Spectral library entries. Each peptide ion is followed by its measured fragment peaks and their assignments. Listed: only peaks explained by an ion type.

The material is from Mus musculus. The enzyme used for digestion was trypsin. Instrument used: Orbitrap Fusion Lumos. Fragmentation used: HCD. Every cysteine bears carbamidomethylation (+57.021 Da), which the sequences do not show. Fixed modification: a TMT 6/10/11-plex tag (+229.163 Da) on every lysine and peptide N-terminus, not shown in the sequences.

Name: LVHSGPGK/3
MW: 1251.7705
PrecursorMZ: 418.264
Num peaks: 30
155.08 2 int(GP)
225.10 2 int(HS)
230.17 36 cleaved tag
237.13 2 int(VH)
265.68 15 y3++
282.12 1 int(HSG)
290.19 13 b3++
294.19 1 y4++
315.26 18 a1
324.71 10 b4-H2O++
333.71 5 b4++
343.25 70 b1
353.22 6 b5-H2O++
362.22 3 b5++
376.28 18 y1
397.23 3 y6-H2O++
412.26 1 prec-H2O+++
414.33 18 a2
433.30 58 y2
442.32 100 b2
530.35 27 y3
551.39 6 a3
579.38 9 b3
587.37 21 y4
638.42 1 a4
656.39 2 y5-H2O
666.41 3 b4
674.40 14 y5
705.42 1 b5-H2O
723.43 2 b5
Reliability: almost certain, 99%

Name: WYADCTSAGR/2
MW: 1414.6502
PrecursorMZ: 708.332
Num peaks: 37
133.04 6 imm. C(cam)
136.08 5 imm. Y
158.09 13 y1-NH3
175.12 35 y1
215.11 9 y2-NH3
230.17 100 cleaved tag
232.14 5 y2
286.15 5 y3-NH3
303.18 6 y3
373.18 5 y4-NH3
388.26 23 a1
390.21 8 y4
416.25 34 b1
491.26 8 y5
551.32 8 a2
579.31 27 b2
633.28 8 y6-H2O
634.26 5 y6-NH3
650.35 20 b3
651.29 88 y6
699.33 8 prec-H2O++
749.29 4 y7-NH3
765.38 73 b4
766.31 14 y7
837.35 25 y8
897.41 7 a5
925.41 17 b5
982.41 4 y9-H2O
983.39 3 y9-NH3
998.46 6 a6
1000.42 58 y9
1008.44 6 b6-H2O
1026.46 11 b6
1085.49 5 a7
1095.48 12 b7-H2O
1113.49 11 b7
1184.52 3 b8
Reliability: almost certain, 99%

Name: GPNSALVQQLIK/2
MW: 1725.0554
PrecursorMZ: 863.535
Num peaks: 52
212.10 4 int(PN)
230.17 87 cleaved tag
257.12 7 int(QQ)
259.20 6 a1
287.19 25 b1
299.13 3 int(PNS)
341.22 3 int(LVQ)
356.19 5 int(VQQ)
359.25 3 y1-NH3
370.17 6 int(PNSA)
376.28 74 y1
384.24 3 b2
386.20 3 int(NSAL)
469.28 4 int(LVQQ)
470.29 5 a3
483.26 5 int(PNSAL)
489.36 41 y2
498.29 20 b3
557.32 14 a4
582.33 3 int(PNSALV)
585.32 33 b4
602.44 27 y3
628.36 27 a5
638.35 4 b5-H2O
656.36 73 b5
712.49 3 y4-H2O
713.48 8 y4-NH3
730.50 21 y4
741.45 19 a6
769.44 100 b6
840.51 14 a7
841.53 13 y5-NH3
854.53 7 prec-H2O++
855.02 23 prec-NH3++
858.56 32 y5
868.51 77 b7
957.63 25 y6
968.57 7 a8
996.57 51 b8
1070.71 17 y7
1096.63 10 a9
1107.60 6 b9-NH3
1124.62 60 b9
1141.75 11 y8
1209.71 8 a10
1228.78 9 y9
1237.71 38 b10
1333.77 3 b11-NH3
1342.82 3 y10
1350.79 24 b11
1422.84 3 y11-NH3
1439.87 12 y11
Reliability: almost certain, 99%

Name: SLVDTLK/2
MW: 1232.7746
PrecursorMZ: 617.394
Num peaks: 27
230.17 100 cleaved tag
289.21 10 a1
317.20 36 b1
376.28 70 y1
402.29 19 a2
412.28 5 b2-H2O
430.29 43 b2
489.36 23 y2
501.36 9 a3
529.35 30 b3
572.40 6 y3-H2O
590.41 62 y3
608.39 14 prec-H2O++
626.37 2 b4-H2O
644.38 89 b4
687.42 3 y4-H2O
705.43 39 y4
717.43 5 a5
727.42 10 b5-H2O
745.43 36 b5
786.49 2 y5-H2O
804.50 31 y5
830.52 8 a6
840.50 8 b6-H2O
858.51 22 b6
899.58 2 y6-H2O
917.59 22 y6
Reliability: highly likely, 95%

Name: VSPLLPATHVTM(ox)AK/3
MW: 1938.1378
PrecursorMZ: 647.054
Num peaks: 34
230.17 60 cleaved tag
252.13 11 int(PAT-H2O)
270.14 10 int(PAT)
298.18 5 int(SPL)
301.24 10 a1
329.24 15 b1
338.18 5 int(THV)
348.20 4 y4++
376.28 40 y1
407.20 5 int(PATH)
416.27 22 b2
447.31 21 y2
530.35 24 y3-CH4SO
564.34 7 b9-H2O++
573.35 4 b9++
594.35 6 y3
598.41 11 a4
626.41 62 b4
631.40 80 y4-CH4SO
677.38 5 y4-H2O
695.40 26 y4
711.50 17 a5
730.47 37 y5-CH4SO
739.49 100 b5
794.46 10 y5
867.52 10 y6-CH4SO
879.59 4 a7
907.58 16 b7
968.57 4 y7-CH4SO
980.63 3 a8
990.62 14 b8-H2O
991.62 16 b8-H2O isotope
1008.63 28 b8
1009.63 33 b8 isotope
Reliability: almost certain, 99%

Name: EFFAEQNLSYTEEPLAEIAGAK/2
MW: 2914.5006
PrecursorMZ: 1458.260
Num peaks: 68
136.08 4 imm. Y
183.15 7 int(PL-CO)
201.09 4 int(AE)
211.14 8 int(PL)
230.17 91 cleaved tag
243.11 4 int(QN)
282.18 10 int(PLA)
295.14 3 int(FF)
314.17 4 int(LAE)
331.22 25 a1
359.21 74 b1
360.14 3 int(TEE)
376.28 72 y1
411.22 22 int(EPLA)
447.31 27 y2
478.29 22 a2
504.33 95 y3
506.28 77 b2
524.31 5 int(PLAEI)
575.37 88 y4
625.35 36 a3
635.34 4 b3-H2O
653.35 90 b3
688.45 56 y5
696.39 14 a4
724.39 82 b4
799.49 7 y6-H2O
817.50 34 y6
825.43 29 a5
853.43 100 b5
870.52 3 y7-H2O
888.53 35 y7
953.49 22 a6
981.49 75 b6
1001.62 7 y8
1067.54 18 a7
1077.52 6 b7-H2O
1078.51 10 b7-NH3
1080.66 5 y9-H2O
1095.53 89 b7
1098.67 92 y9
1180.62 13 a8
1191.59 5 b8-NH3
1208.61 42 b8
1209.71 7 y10-H2O
1227.71 18 y10
1267.65 6 a9
1277.64 19 b9-H2O
1295.65 28 b9
1356.76 11 y11
1440.70 10 b10-H2O
1441.70 14 b10-H2O isotope
1449.75 6 prec-NH3++
1541.75 3 b11-H2O
1542.74 5 b11-NH3
1559.75 8 b11
1620.87 8 y13
1671.79 5 b12-NH3
1688.80 6 b12
1689.80 8 b12 isotope
1690.89 4 y14-NH3
1707.90 10 y14
1708.90 16 y14 isotope
1800.82 4 b13-NH3
1817.84 7 b13
1818.84 14 b13 isotope
1820.98 3 y15
1821.99 6 y15 isotope
Reliability: almost certain, 99%